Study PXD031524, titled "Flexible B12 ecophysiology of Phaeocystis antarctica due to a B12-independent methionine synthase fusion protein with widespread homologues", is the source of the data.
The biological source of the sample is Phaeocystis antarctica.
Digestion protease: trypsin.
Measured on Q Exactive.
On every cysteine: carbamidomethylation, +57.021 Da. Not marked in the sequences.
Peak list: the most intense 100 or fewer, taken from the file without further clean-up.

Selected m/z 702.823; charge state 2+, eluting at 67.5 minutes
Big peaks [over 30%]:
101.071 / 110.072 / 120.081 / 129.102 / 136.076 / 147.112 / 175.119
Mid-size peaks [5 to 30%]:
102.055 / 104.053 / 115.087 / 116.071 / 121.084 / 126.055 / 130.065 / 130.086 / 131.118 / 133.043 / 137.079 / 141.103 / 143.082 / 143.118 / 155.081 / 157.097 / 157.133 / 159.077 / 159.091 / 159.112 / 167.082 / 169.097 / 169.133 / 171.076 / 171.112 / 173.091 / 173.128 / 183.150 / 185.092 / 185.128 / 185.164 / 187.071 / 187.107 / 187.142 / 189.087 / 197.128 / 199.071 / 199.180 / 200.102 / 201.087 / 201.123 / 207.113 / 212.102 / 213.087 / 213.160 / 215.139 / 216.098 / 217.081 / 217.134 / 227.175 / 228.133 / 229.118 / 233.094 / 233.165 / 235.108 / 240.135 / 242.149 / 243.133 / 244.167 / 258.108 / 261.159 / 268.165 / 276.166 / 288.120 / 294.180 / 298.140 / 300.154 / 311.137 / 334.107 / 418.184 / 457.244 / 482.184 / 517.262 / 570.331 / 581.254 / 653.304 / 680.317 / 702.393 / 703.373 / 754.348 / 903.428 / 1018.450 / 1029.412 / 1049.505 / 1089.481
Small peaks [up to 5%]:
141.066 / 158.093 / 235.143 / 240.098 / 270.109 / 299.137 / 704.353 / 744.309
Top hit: VSEADSMDLYFK
Probability: 99%
Modified residues: none; Elemental formula: C62H93N13O22S; Calculated mass: 1403.6279 Da; Explained intensity: 36%; Bonds covered: 8 of 11; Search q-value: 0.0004; Protein's organism: Phaeocystis antarctica; Order not shown by the fragments: V1-S2, S6-D8
Fragment annotation: 102.055 E immonium, 104.053 M immonium, 120.081 F immonium, 121.084 F immonium isotope, 129.102 y1-H2O, 130.086 y1-NH3, 136.076 Y immonium, 137.079 Y immonium isotope, 147.112 y1, 159.112 a2, 169.097 b2-H2O, 187.107 b2, 270.109 int(SEA-H2O), 288.120 int(SEA), 294.180 y2, 298.140 b3-H2O, 334.107 int(DSM), 457.244 y3, 570.331 y4, 903.428 y7, 1018.450 y8, 1089.481 y9